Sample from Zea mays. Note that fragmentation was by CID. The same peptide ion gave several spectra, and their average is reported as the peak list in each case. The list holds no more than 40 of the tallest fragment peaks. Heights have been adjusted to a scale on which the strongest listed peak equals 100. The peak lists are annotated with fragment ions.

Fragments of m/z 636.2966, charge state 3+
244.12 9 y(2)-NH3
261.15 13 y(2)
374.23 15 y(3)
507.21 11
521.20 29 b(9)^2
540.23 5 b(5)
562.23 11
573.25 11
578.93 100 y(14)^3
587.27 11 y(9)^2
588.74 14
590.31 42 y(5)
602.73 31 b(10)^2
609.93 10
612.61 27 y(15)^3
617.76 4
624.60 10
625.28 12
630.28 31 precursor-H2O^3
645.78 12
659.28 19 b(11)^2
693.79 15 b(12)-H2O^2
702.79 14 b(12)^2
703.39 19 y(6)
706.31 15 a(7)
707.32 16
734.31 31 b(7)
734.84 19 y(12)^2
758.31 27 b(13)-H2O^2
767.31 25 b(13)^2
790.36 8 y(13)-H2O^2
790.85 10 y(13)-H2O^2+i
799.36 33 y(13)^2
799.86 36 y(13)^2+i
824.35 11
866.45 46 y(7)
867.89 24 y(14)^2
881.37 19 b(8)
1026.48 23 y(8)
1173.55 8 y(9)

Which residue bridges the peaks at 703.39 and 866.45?
Taking the difference yields 163.06, in agreement with tyrosine (Y), residue mass 163.06.

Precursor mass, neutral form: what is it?
1905.868 Da, the result of (m/z minus 1.00728) times 3.

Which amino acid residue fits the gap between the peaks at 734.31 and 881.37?
The gap comes to 147.06. The residue that fits is phenylalanine (F), residue mass 147.07.

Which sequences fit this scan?
ATHETGHFC[Carbamidomethyl]YISEINK (secure)